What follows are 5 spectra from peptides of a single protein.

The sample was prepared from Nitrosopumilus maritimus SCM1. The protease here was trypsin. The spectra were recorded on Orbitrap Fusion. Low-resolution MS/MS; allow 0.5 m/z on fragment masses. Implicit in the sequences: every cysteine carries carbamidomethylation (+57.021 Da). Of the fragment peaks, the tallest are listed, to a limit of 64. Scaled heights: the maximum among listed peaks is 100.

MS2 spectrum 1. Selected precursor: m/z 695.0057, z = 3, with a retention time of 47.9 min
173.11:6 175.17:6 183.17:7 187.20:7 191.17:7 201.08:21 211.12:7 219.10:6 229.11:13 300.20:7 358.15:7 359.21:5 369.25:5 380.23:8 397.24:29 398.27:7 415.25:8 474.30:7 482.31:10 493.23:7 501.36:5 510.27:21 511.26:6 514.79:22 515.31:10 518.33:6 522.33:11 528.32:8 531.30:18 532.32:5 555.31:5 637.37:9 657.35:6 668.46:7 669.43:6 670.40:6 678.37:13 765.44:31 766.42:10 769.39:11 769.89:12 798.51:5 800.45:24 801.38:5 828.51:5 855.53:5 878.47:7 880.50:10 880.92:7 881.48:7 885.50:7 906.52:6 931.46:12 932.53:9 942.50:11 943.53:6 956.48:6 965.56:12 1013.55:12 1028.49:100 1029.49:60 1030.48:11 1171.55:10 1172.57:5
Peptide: EVFGLPGGANLPMYDEFAR, near certain
Identified fragments:
173.11 6 n/a
175.17 6 y1
183.17 7 n/a
187.20 7 n/a
191.17 7 n/a
201.08 21 a2
211.12 7 b2-H2O
219.10 6 n/a
229.11 13 b2
300.20 7 n/a
358.15 7 b3-H2O
359.21 5 n/a
369.25 5 n/a
380.23 8 n/a
397.24 29 n/a
398.27 7 n/a
415.25 8 n/a
474.30 7 n/a
482.31 10 n/a
493.23 7 n/a
501.36 5 n/a
510.27 21 n/a
511.26 6 n/a
514.79 22 y8++
515.31 10 n/a
518.33 6 a5
522.33 11 y4
528.32 8 n/a
531.30 18 n/a
532.32 5 n/a
555.31 5 n/a
637.37 9 y5
657.35 6 n/a
668.46 7 n/a
669.43 6 n/a
670.40 6 n/a
678.37 13 n/a
765.44 31 n/a
766.42 10 n/a
769.39 11 y14++
769.89 12 n/a
798.51 5 n/a
800.45 24 y6
801.38 5 y6 13C
828.51 5 b9
855.53 5 n/a
878.47 7 n/a
880.50 10 n/a
880.92 7 n/a
881.48 7 n/a
885.50 7 n/a
906.52 6 n/a
931.46 12 y7
932.53 9 y7 13C
942.50 11 b10
943.53 6 b10 13C
956.48 6 n/a
965.56 12 n/a
1013.55 12 n/a
1028.49 100 y8
1029.49 60 y8 13C
1030.48 11 n/a
1171.55 10 n/a
1172.57 5 n/a

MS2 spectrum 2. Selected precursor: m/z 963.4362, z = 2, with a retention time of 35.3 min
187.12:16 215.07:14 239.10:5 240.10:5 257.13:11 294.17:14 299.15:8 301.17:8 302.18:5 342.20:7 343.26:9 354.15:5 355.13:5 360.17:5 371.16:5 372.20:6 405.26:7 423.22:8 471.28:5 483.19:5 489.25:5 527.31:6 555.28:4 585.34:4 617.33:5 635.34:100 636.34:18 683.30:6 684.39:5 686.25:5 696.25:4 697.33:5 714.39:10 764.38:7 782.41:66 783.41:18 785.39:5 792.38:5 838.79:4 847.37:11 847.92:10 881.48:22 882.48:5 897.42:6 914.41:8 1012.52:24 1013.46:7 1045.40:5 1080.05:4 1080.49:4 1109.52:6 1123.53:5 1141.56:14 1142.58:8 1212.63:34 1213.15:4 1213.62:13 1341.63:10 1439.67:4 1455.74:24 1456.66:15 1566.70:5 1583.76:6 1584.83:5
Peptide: DVQQNEAEMVFPDEFK, near certain
Identified fragments:
187.12 16 a2
215.07 14 b2
239.10 5 n/a
240.10 5 n/a
257.13 11 n/a
294.17 14 y2
299.15 8 n/a
301.17 8 n/a
302.18 5 n/a
342.20 7 n/a
343.26 9 b3
354.15 5 n/a
355.13 5 n/a
360.17 5 n/a
371.16 5 n/a
372.20 6 n/a
405.26 7 y3-H2O
423.22 8 y3
471.28 5 b4
483.19 5 n/a
489.25 5 n/a
527.31 6 n/a
555.28 4 n/a
585.34 4 b5
617.33 5 y5-H2O
635.34 100 y5
636.34 18 y5 13C
683.30 6 n/a
684.39 5 n/a
686.25 5 a6
696.25 4 b6-H2O
697.33 5 b6-NH3
714.39 10 b6
764.38 7 y6-H2O
782.41 66 y6
783.41 18 y6 13C
785.39 5 b7
792.38 5 y13++
838.79 4 n/a
847.37 11 y14-H2O++
847.92 10 n/a
881.48 22 y7
882.48 5 y7 13C
897.42 6 b8-NH3
914.41 8 b8
1012.52 24 y8
1013.46 7 y8 13C
1045.40 5 b9
1080.05 4 n/a
1080.49 4 n/a
1109.52 6 n/a
1123.53 5 y9-H2O
1141.56 14 y9
1142.58 8 y9 13C
1212.63 34 y10
1213.15 4 n/a
1213.62 13 n/a
1341.63 10 y11
1439.67 4 n/a
1455.74 24 y12
1456.66 15 y12 13C
1566.70 5 y13-NH3
1583.76 6 y13
1584.83 5 y13 13C

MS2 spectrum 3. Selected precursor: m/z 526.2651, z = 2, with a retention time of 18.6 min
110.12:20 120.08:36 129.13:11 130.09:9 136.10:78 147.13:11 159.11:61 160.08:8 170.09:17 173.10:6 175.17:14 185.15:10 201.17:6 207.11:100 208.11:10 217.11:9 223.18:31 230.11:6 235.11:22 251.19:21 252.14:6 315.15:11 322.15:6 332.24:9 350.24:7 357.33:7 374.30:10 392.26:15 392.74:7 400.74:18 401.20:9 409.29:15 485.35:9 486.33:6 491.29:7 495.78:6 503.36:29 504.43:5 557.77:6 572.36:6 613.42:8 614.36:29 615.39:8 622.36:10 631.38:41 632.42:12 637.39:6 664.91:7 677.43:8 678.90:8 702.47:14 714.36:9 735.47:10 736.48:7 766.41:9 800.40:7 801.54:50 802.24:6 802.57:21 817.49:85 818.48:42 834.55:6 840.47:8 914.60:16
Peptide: AYWQENLK, near certain
Identified fragments:
110.12 20 n/a
120.08 36 n/a
129.13 11 y1-H2O
130.09 9 n/a
136.10 78 immonium Y
147.13 11 y1
159.11 61 immonium W
160.08 8 n/a
170.09 17 n/a
173.10 6 n/a
175.17 14 n/a
185.15 10 n/a
201.17 6 n/a
207.11 100 a2
208.11 10 n/a
217.11 9 b2-H2O
223.18 31 n/a
230.11 6 n/a
235.11 22 b2
251.19 21 n/a
252.14 6 n/a
315.15 11 n/a
322.15 6 n/a
332.24 9 n/a
350.24 7 n/a
357.33 7 y3-NH3
374.30 10 y3
392.26 15 n/a
392.74 7 n/a
400.74 18 n/a
401.20 9 n/a
409.29 15 y6++
485.35 9 n/a
486.33 6 n/a
491.29 7 n/a
495.78 6 n/a
503.36 29 y4
504.43 5 y4 13C
557.77 6 n/a
572.36 6 n/a
613.42 8 y5-H2O
614.36 29 y5-NH3
615.39 8 y5-NH3 13C
622.36 10 n/a
631.38 41 y5
632.42 12 y5 13C
637.39 6 n/a
664.91 7 n/a
677.43 8 n/a
678.90 8 n/a
702.47 14 n/a
714.36 9 n/a
735.47 10 n/a
736.48 7 n/a
766.41 9 n/a
800.40 7 y6-NH3
801.54 50 n/a
802.24 6 n/a
802.57 21 n/a
817.49 85 y6
818.48 42 y6 13C
834.55 6 n/a
840.47 8 n/a
914.60 16 n/a

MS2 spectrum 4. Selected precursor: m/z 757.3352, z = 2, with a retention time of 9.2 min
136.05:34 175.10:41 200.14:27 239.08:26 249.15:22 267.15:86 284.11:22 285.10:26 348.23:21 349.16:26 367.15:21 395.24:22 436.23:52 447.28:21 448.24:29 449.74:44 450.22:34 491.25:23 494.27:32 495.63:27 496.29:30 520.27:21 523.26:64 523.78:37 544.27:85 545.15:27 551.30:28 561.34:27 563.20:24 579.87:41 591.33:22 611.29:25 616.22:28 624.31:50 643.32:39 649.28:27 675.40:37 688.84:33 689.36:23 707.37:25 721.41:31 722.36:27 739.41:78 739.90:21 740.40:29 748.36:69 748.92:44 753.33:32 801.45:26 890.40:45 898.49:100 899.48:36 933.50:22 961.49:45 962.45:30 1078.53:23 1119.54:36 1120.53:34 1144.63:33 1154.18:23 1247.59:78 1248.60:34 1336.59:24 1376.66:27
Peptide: HEQSAAHMADGFGR, near certain
Identified fragments:
136.05 34 n/a
175.10 41 y1
200.14 27 n/a
239.08 26 a2
249.15 22 b2-H2O
267.15 86 b2
284.11 22 n/a
285.10 26 n/a
348.23 21 n/a
349.16 26 n/a
367.15 21 a3
395.24 22 b3
436.23 52 y4
447.28 21 n/a
448.24 29 n/a
449.74 44 n/a
450.22 34 n/a
491.25 23 n/a
494.27 32 n/a
495.63 27 n/a
496.29 30 n/a
520.27 21 n/a
523.26 64 n/a
523.78 37 n/a
544.27 85 n/a
545.15 27 n/a
551.30 28 y5
561.34 27 n/a
563.20 24 n/a
579.87 41 n/a
591.33 22 n/a
611.29 25 n/a
616.22 28 n/a
624.31 50 b6
643.32 39 n/a
649.28 27 n/a
675.40 37 n/a
688.84 33 y13++
689.36 23 n/a
707.37 25 n/a
721.41 31 n/a
722.36 27 n/a
739.41 78 n/a
739.90 21 n/a
740.40 29 n/a
748.36 69 precursor-H2O++
748.92 44 n/a
753.33 32 y7
801.45 26 n/a
890.40 45 y8
898.49 100 n/a
899.48 36 n/a
933.50 22 n/a
961.49 45 y9
962.45 30 y9 13C
1078.53 23 b10
1119.54 36 y11
1120.53 34 n/a
1144.63 33 n/a
1154.18 23 n/a
1247.59 78 y12
1248.60 34 y12 13C
1336.59 24 n/a
1376.66 27 y13

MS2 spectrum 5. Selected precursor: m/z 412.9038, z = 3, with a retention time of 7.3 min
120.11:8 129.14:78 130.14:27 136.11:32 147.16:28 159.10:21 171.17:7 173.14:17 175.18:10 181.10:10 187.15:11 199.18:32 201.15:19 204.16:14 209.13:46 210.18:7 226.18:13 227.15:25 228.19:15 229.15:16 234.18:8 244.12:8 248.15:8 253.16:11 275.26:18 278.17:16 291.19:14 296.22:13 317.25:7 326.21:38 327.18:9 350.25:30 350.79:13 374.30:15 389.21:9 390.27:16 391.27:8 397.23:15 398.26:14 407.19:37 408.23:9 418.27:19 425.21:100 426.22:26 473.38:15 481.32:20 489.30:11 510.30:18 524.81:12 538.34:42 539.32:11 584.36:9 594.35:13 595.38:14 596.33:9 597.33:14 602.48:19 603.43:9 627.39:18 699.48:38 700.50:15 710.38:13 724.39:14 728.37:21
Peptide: HASEIPEVVKK, near certain
Identified fragments:
120.11 8 n/a
129.14 78 y1-H2O
130.14 27 n/a
136.11 32 n/a
147.16 28 y1
159.10 21 n/a
171.17 7 n/a
173.14 17 n/a
175.18 10 n/a
181.10 10 a2
187.15 11 n/a
199.18 32 n/a
201.15 19 n/a
204.16 14 n/a
209.13 46 b2
210.18 7 n/a
226.18 13 n/a
227.15 25 n/a
228.19 15 n/a
229.15 16 n/a
234.18 8 y6+++
244.12 8 n/a
248.15 8 n/a
253.16 11 n/a
275.26 18 y2
278.17 16 b3-H2O
291.19 14 n/a
296.22 13 b3
317.25 7 n/a
326.21 38 n/a
327.18 9 n/a
350.25 30 y6++
350.79 13 n/a
374.30 15 y3
389.21 9 n/a
390.27 16 n/a
391.27 8 n/a
397.23 15 a4
398.26 14 n/a
407.19 37 n/a
408.23 9 n/a
418.27 19 n/a
425.21 100 b4
426.22 26 b4 13C
473.38 15 y4
481.32 20 n/a
489.30 11 n/a
510.30 18 n/a
524.81 12 n/a
538.34 42 b5
539.32 11 b5 13C
584.36 9 n/a
594.35 13 n/a
595.38 14 n/a
596.33 9 n/a
597.33 14 n/a
602.48 19 y5
603.43 9 y5 13C
627.39 18 n/a
699.48 38 y6
700.50 15 y6 13C
710.38 13 n/a
724.39 14 n/a
728.37 21 n/a

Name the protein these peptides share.
Acetolactate synthase (Nmar_1072, A9A4J0).

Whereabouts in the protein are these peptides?
EVFGLPGGANLPMYDEFAR (24-42), HEQSAAHMADGFGR (52-65), HASEIPEVVKK (136-146), DVQQNEAEMVFPDEFK (166-181), AYWQENLK (357-364).

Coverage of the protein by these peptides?
Out of 566 residues, 68; that is 12%.